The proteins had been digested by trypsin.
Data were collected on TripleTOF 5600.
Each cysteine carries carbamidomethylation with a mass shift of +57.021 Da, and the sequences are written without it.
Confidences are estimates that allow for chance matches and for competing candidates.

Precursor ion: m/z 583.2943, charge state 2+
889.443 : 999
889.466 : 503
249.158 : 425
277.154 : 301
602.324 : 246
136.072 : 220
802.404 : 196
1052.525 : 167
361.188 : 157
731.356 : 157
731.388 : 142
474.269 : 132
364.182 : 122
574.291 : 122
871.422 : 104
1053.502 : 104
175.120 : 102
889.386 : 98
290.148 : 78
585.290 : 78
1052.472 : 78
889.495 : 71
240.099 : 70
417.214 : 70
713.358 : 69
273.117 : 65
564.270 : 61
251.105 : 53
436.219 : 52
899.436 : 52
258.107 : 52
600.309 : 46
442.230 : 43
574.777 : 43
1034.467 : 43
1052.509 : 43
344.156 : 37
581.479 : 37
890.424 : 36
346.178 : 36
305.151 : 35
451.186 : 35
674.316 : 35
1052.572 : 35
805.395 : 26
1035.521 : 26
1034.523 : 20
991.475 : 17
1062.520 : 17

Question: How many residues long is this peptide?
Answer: 10 amino acid residues.

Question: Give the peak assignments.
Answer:
| m/z | ion |
|---|---|
| 175.120 | y1 |
| 240.099 | internal EQ-H2O |
| 249.158 | a2 |
| 251.105 | internal YS |
| 258.107 | internal EQ |
| 273.117 | y2-NH3 |
| 277.154 | b2 |
| 290.148 | y2 |
| 344.156 | y3-NH3 |
| 346.178 | b3-H2O |
| 361.188 | y3 |
| 364.182 | b3 |
| 417.214 | b4-H2O |
| 436.219 | y8-H2O^2 |
| 442.230 | internal AEQL |
| 451.186 | internal YSAE |
| 474.269 | y4 |
| 564.270 | b5 |
| 574.291 | parent-H2O^2 |
| 574.777 | parent-NH3^2 |
| 585.290 | y5-NH3 |
| 602.324 | y5 |
| 674.316 | b6-H2O |
| 713.358 | y6-H2O |
| 731.356 | y6 |
| 802.404 | y7 |
| 805.395 | b7 |
| 871.422 | y8-H2O |
| 889.443 | y8 |
| 991.475 | b9 |
| 1052.509 | y9 |

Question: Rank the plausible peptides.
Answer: IYSAEQLADR, confident, 99%